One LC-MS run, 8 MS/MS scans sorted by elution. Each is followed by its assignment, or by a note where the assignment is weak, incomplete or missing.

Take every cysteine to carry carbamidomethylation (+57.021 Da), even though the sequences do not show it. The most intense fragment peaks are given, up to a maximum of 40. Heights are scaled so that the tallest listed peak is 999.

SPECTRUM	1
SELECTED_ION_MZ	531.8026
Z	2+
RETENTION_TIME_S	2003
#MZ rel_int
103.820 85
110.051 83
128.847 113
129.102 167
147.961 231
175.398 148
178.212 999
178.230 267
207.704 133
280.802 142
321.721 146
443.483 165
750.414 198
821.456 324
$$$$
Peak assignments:
m/z 750.414: y(5)+
m/z 821.456: y(6)+
m/z 129.102: y(1)-H2O+
Top candidate: LQALK[GG]TM[Oxidation]K
Chance of being right: 90%
Explained intensity: 22%; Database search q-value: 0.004; Protein: CAAX prenyl protease 1 homolog (ZMPSTE24, O75844); Measured neutral mass: 1061.591 Da

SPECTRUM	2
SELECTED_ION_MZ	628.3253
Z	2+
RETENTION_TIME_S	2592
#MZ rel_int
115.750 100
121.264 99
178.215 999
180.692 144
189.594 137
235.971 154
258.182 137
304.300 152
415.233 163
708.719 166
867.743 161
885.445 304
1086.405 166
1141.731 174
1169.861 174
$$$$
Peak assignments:
m/z 885.445: y(7)+
Top candidate: K[GG]QALYEYAR
Chance of being right: 60%
Measured neutral mass: 1254.636 Da

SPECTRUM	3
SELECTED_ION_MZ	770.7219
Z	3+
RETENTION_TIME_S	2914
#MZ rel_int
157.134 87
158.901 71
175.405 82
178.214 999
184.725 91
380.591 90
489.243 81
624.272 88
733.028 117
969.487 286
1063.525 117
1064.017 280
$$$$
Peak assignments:
m/z 969.487: y(16)++
m/z 1063.525: y(18)++
m/z 733.028: y(19)+++
m/z 157.134: a(2)+
m/z 1064.017: y(18)++ M+1
Top candidate: IAGMSQK[GG]TVTITKEDESTEK
Chance of being right: 30%
Competing matches: IAGMSQKTVTITK[GG]EDESTEK - 25%
Measured neutral mass: 2309.144 Da

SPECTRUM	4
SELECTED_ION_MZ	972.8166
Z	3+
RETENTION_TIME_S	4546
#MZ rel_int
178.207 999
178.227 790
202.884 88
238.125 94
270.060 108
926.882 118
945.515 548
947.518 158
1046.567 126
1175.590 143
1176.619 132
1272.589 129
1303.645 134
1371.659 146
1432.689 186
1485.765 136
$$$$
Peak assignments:
m/z 945.515: y(8)+
m/z 1046.567: y(9)+
m/z 1175.590: y(10)+
m/z 1303.645: y(11)+
m/z 1432.689: y(12)+
m/z 1272.589: b(12)+
m/z 1371.659: b(13)+
Top candidate: SSVSHSVLSEMQVIEQETPVSAK[GG]SSR
Chance of being right: 90%
Explained intensity: 35%; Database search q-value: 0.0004; Protein: ADP-ribosylation factor GTPase-activating protein 2 (ARFGAP2, Q8N6H7); Measured neutral mass: 2915.428 Da

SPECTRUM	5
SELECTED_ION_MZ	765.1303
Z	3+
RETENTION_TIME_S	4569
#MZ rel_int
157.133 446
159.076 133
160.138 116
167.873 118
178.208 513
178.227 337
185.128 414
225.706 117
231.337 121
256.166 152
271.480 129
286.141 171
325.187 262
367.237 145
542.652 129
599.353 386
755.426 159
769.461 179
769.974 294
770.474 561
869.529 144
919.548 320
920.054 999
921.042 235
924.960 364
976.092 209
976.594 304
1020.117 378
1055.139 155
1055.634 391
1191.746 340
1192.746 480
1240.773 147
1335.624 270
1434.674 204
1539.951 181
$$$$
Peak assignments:
m/z 599.353: y(5)+
m/z 769.461: y(7)+
m/z 1191.746: y(11)+
m/z 769.974: y(14)++
m/z 919.548: y(16)++
m/z 976.092: y(17)++
m/z 1055.139: y(19)++
m/z 185.128: b(2)+
m/z 256.166: b(3)+
m/z 755.426: b(7)+
m/z 325.187: b(4)-H2O+
m/z 157.133: a(2)+
m/z 367.237: int VVAP
m/z 976.594: y(17)++ M+1
m/z 1192.746: y(11)+ M+1
Top candidate: ALASLGK[GG]PLHPLLVVAPNQLK
Chance of being right: 90%
Explained intensity: 42%; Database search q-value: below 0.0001; Protein: Zinc phosphodiesterase ELAC protein 2 (ELAC2, Q9BQ52); Measured neutral mass: 2292.369 Da

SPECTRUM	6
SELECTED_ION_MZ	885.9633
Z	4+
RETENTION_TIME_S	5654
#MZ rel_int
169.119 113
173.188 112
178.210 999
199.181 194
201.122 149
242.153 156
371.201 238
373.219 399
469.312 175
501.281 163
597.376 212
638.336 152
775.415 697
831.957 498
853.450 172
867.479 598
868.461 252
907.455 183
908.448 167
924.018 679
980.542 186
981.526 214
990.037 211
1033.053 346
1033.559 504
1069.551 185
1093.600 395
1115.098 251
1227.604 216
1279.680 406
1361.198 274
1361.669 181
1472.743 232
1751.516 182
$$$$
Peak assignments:
m/z 373.219: y(3)+
m/z 501.281: y(4)+
m/z 638.336: y(5)+
m/z 980.542: y(8)+
m/z 1093.600: y(9)+
m/z 1279.680: y(10)+
m/z 775.415: y(13)++
m/z 831.957: y(14)++
m/z 867.479: y(15)++
m/z 924.018: y(16)++
m/z 1033.053: y(18)++
m/z 1472.743: y(26)++
m/z 469.312: b(3)+
m/z 597.376: b(4)+
m/z 199.181: a(2)+
m/z 371.201: int K[GG]Q
m/z 1033.559: y(18)++ M+1
Top candidate: ILK[GG]QPSTQSDTYSMLALGNVWLQTLHQPTR
Chance of being right: 90%
Explained intensity: 60%; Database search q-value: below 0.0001; Protein: RNA polymerase-associated protein CTR9 homolog (CTR9, Q6PD62); Measured neutral mass: 3539.824 Da

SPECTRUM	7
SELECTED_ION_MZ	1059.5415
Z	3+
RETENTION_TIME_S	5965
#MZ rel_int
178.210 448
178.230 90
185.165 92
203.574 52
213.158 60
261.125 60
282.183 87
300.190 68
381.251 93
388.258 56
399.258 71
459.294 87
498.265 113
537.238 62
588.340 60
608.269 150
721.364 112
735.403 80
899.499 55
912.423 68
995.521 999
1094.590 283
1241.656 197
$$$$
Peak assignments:
m/z 388.258: y(3)+
m/z 459.294: y(4)+
m/z 588.340: y(5)+
m/z 735.403: y(6)+
m/z 995.521: y(8)+
m/z 498.265: y(8)++
m/z 1094.590: y(9)+
m/z 1241.656: y(10)+
m/z 213.158: b(2)+
m/z 300.190: b(3)+
m/z 399.258: b(4)+
m/z 282.183: b(3)-H2O+
m/z 381.251: b(4)-H2O+
m/z 185.165: a(2)+
m/z 261.125: int PY
m/z 537.238: int PYFE
m/z 608.269: int PYFEA
Top candidate: LVSVLQNK[GG]MSNYDTDLFVPYFEAIQK
Chance of being right: 90%
Explained intensity: 76%; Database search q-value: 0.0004; Protein: Alanine--tRNA ligase, cytoplasmic (AARS1, P49588); Measured neutral mass: 3175.603 Da

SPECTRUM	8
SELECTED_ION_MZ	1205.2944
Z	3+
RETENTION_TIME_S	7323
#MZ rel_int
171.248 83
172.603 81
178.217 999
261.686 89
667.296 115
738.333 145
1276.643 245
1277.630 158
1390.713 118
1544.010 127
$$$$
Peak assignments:
m/z 1276.643: y(10)+
m/z 667.296: b(6)+
m/z 738.333: b(7)+
m/z 1390.713: b(25)-NH3++
Top candidate: [Gln->pyro-Glu]-QPTELDALVFGHLYTILTTQLTNDELSEK[GG]VK
Chance of being right: 55%
Measured neutral mass: 3612.861 Da

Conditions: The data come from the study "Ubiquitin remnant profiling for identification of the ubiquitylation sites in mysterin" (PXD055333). organism=Homo sapiens. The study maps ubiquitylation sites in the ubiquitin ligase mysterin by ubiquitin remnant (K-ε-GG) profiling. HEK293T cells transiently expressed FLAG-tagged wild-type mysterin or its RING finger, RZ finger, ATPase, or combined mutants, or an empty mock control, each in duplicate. Conditions of this sample: strain: HEK293T; material: cells; genotype: mysterin RING finger mutant (H4014N) overexpression; extract: K-ε-GG ubiquitin remnant peptide enrichment. Peptides were generated by digestion with trypsin. Instrument used: Orbitrap Fusion Lumos. Fragmentation used: HCD.